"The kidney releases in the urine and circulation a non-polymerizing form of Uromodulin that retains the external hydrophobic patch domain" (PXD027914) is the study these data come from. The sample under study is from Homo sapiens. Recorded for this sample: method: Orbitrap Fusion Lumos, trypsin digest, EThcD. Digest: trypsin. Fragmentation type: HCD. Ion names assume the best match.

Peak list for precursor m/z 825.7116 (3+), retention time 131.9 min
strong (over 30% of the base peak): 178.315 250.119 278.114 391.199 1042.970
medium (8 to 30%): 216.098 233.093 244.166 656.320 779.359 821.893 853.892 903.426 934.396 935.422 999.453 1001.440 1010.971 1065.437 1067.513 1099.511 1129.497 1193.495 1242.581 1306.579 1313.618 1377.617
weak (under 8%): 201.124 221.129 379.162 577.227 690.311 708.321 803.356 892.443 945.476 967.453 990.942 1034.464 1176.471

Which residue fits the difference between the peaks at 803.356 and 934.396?
The two peaks differ by 131.040; this matches methionine (M), residue mass 131.040.

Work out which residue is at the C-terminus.
Lysine, written K.

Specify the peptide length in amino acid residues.
It contains 20 residues.

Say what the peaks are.
ion	m/z
y2	244.17
y5	656.32
y6	803.36
y7	934.40
y8	1065.44
y9	1193.50
y10	1306.58
y11	1377.62
y14++	853.89
y15++	935.42
y16++	999.45
y17++	1042.97
y18++	1099.51
b2	278.11
b3	391.20
y8-CH4SO	1001.44
y9-CH4SO	1129.50
y9-NH3	1176.47
y10-CH4SO	1242.58
y11-CH4SO	1313.62
y14-CH4SO++	821.89
y15-CH4SO++	903.43
y16-CH4SO++	967.45
y16-NH3++	990.94
y17-CH4SO++	1010.97
y17-NH3++	1034.46
y18-CH4SO++	1067.51
a2	250.12
internal-IS	201.12
internal-SQ	216.10
internal-SQY	379.16

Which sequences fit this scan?
NYISQYSEIAIQMMM(ox)HM(ox)QPK
Reliability: strong
Next best: none

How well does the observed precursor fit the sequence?
Calc. m/z 825.7107, error +1.1 ppm.

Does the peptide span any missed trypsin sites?
None.

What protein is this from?
Prosaposin (PSAP, P07602), residues 243 to 262.

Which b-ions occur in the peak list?
b2 and b3.